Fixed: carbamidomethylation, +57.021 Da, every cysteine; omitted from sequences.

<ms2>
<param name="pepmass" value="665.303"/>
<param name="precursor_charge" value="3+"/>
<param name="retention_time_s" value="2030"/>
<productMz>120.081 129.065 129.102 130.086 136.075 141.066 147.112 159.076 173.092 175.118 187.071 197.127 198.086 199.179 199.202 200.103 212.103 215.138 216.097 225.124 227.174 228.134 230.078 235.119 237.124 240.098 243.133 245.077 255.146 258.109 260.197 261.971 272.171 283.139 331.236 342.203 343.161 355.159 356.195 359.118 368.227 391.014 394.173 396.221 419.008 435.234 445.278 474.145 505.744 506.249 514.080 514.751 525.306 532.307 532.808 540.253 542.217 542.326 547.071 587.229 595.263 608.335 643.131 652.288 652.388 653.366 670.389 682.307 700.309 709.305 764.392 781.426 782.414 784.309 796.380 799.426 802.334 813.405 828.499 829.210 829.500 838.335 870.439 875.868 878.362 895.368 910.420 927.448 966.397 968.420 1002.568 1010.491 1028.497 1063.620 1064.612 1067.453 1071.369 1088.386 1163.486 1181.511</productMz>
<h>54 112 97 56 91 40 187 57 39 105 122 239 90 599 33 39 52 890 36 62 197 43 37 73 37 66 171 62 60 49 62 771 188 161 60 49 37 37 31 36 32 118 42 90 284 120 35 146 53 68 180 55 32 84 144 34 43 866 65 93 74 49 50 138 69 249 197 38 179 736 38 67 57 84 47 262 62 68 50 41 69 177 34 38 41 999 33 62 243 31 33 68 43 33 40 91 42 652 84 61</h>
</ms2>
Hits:
#1 LIDENDLNTAGEGGCYPR: 0.99
Molecular formula: C82H128N24O32S | Theoretical neutral mass: 1992.8847 Da | Matched intensity: 38% | Bonds covered: 14 of 17 | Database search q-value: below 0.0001 | Organism: Caenorhabditis elegans
Ion assignments: immonium Y at 136.075, y1 at 175.118, a2 at 199.179, b2 at 227.174, int AGE-H2O at 240.098, y2-NH3 at 255.146, int AGE at 258.109, y2 at 272.171, b3 at 342.203, int NDL at 343.161, y6 2+ at 355.159, int DEN at 359.118, y3 at 435.234, int DEND at 474.145, y4 at 595.263, y5 at 652.288, b6-H2O at 682.307, b6 at 700.309, y6 at 709.305, b7-NH3 at 796.380, b7 at 813.405, y7 at 838.335, y16-NH3 2+ at 875.868, y8-NH3 at 878.362, y8 at 895.368, b8-NH3 at 910.420, b8 at 927.448, y9 at 966.397, b9-H2O at 1010.491, b9 at 1028.497, y10 at 1067.453, y11-H2O at 1163.486, y11 at 1181.511

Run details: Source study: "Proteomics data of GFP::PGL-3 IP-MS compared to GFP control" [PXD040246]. The sample comes from Caenorhabditis elegans. Sample details: material: embryos; treatment: heat stress (26 °C); extract: GFP-Trap immunoprecipitation. The proteins were cleaved with trypsin. These are HCD spectra acquired on Orbitrap Exploris 480.